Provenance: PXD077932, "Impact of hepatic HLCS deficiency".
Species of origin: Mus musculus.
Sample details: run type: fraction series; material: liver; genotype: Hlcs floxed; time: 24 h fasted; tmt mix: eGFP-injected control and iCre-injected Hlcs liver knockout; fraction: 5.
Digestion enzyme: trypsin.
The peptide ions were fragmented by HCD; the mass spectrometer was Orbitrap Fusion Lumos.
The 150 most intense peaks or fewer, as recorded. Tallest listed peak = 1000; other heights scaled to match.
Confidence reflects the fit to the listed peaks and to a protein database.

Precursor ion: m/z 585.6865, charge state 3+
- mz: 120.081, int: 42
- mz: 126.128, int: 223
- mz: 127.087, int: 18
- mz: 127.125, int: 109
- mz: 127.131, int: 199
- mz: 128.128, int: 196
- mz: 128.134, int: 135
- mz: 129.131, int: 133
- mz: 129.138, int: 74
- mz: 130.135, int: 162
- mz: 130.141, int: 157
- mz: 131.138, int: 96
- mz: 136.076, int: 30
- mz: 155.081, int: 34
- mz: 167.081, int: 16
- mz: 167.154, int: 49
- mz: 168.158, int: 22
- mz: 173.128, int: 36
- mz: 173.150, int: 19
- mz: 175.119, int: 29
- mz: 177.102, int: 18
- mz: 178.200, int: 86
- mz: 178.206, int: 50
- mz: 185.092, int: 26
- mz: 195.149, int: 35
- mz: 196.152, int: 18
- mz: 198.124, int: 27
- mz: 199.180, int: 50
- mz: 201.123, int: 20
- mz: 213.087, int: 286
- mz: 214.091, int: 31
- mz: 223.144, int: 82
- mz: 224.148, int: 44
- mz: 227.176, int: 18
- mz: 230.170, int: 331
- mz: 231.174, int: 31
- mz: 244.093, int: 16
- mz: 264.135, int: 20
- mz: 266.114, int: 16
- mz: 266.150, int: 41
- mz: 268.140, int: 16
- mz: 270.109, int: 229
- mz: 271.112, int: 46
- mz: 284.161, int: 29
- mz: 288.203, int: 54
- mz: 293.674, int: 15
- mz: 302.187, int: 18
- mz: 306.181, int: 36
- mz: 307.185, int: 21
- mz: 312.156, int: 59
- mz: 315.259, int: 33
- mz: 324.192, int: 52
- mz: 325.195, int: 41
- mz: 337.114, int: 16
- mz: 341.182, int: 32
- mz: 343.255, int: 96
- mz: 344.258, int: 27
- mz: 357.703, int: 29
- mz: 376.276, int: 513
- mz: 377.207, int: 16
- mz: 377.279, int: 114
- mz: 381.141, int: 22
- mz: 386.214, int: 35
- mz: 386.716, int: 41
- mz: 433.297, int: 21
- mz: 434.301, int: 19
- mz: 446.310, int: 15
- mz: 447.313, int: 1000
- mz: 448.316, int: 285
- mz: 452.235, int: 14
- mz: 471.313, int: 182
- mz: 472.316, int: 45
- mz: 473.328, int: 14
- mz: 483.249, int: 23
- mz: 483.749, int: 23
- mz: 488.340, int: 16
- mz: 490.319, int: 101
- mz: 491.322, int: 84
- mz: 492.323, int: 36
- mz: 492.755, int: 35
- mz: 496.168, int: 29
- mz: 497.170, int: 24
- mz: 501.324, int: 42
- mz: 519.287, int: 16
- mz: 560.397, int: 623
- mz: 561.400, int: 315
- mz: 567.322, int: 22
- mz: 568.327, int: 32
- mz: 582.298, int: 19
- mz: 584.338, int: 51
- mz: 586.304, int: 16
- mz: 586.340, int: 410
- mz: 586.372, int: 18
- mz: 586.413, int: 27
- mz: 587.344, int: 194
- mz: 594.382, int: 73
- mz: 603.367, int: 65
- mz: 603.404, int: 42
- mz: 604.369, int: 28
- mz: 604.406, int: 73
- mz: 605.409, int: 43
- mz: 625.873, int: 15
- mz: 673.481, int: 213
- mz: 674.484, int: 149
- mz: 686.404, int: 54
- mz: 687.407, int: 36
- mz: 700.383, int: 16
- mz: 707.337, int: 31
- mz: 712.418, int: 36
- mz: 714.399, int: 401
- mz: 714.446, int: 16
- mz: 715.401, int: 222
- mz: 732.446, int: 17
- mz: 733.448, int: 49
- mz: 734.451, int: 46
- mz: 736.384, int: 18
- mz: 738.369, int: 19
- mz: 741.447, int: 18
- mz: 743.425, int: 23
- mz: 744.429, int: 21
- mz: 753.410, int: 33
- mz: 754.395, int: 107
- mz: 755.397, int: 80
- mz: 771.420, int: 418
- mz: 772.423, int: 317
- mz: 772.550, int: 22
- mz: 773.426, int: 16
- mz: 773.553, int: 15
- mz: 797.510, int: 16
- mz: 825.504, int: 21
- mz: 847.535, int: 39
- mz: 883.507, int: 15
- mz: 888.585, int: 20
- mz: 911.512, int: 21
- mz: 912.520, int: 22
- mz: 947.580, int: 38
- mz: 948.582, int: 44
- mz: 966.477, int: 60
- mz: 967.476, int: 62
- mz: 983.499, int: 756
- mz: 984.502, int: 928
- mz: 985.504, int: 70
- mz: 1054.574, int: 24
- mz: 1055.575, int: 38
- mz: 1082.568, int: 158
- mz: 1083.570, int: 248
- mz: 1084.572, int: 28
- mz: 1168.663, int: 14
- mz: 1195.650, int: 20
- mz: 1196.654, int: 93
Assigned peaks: 376.276 (y1 +K(tmt)), 447.313 (y2 +A), 560.397 (y3 +L), 673.481 (y4 +L), 772.550 (y5 +V), 343.255 (b1 +(tmt)-L), 471.313 (b2 +Q), 714.399 (b4 +DQ), 771.420 (b5 +G), 983.499 (b7 +PD), 1082.568 (b8 +V), 1195.650 (b9 +L), 568.327 (b3-H2O), 753.410 (b5-H2O), 754.395 (b5-NH3), 966.477 (b7-NH3), 315.259 (a1), 686.404 (a4), 743.425 (a5), 1054.574 (a8), 127.087 (internal GP-CO), 155.081 (internal GP), 185.092 (internal PD-CO), 199.180 (internal LL-CO), 213.087 (internal PD), 227.176 (internal LL), 244.093 (internal QD), 270.109 (internal GPD), 312.156 (internal PDV), 230.170 (whole tag), 126.128 (reporter), 127.125 (reporter), 127.131 (reporter), 128.128 (reporter), 128.134 (reporter), 129.131 (reporter), 129.138 (reporter), 130.135 (reporter), 130.141 (reporter), 131.138 (reporter), 214.091 (internal PD isotope), 231.174 (whole tag isotope), 271.112 (internal GPD isotope), 344.258 (b1 isotope), 377.279 (y1 isotope), 448.316 (y2 isotope), 472.316 (b2 isotope), 561.400 (y3 isotope), 674.484 (y4 isotope), 687.407 (a4 isotope), 715.401 (b4 isotope), 744.429 (a5 isotope), 755.397 (b5-NH3 isotope), 772.423 (b5 isotope), 773.426 (b5 2nd isotope), 773.553 (y5 isotope), 967.476 (b7-NH3 isotope), 984.502 (b7 isotope), 985.504 (b7 2nd isotope)
First choice: (tmt)-LQDQGPDVLLAK(tmt) (confidence 0.99)
Modifications: a TMT 6/10/11-plex tag on the N-terminus and a TMT 6/10/11-plex tag on K12; Theoretical neutral mass: 1754.0344 Da; Matched intensity: 73%; Cleavages seen: 9 of 11; Protein match: Inter alpha-trypsin inhibitor, heavy chain 4 (Itih4, A6X935); Neutral mass: 1754.038 Da; Residues whose order the peaks leave open: D3-Q4, P6-D7